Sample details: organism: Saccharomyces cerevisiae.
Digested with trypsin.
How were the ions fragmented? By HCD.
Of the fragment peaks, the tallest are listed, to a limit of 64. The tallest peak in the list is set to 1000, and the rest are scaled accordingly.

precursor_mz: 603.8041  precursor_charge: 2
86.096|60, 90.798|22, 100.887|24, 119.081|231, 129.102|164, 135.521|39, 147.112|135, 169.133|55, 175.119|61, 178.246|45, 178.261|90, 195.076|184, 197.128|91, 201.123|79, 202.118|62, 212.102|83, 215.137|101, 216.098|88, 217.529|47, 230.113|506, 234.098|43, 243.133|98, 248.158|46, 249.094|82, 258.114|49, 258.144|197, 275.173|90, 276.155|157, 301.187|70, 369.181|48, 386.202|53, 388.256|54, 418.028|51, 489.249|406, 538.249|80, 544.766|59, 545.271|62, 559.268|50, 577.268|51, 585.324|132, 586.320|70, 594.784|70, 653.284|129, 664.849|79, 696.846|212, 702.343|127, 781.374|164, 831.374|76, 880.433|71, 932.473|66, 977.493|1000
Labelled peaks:
ion	m/z
y1 +K	147.11
y2 +E	276.16
y4 +FD	538.25
y6 +KD	781.37
y7 +V	880.43
y8 +P	977.49
y8 2+	489.25
b2 +TQ	230.11
y1-H2O	129.10
y2-H2O	258.14
y9-NH3 2+	544.77
b2-H2O	212.10
a2	202.12
PV-CO internal	169.13
PV internal	197.13
PVKDFD internal	702.34
y9-NH3 2+ isotope	545.27
Candidate: TQPVKDFDEK, 99%
Mods: none
Precursor mass error: +0.7 ppm
Backbone bonds with an ion: 6 of 9
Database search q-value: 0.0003
Residues whose order the peaks leave open: T1-Q2, K5-D6, F7-D8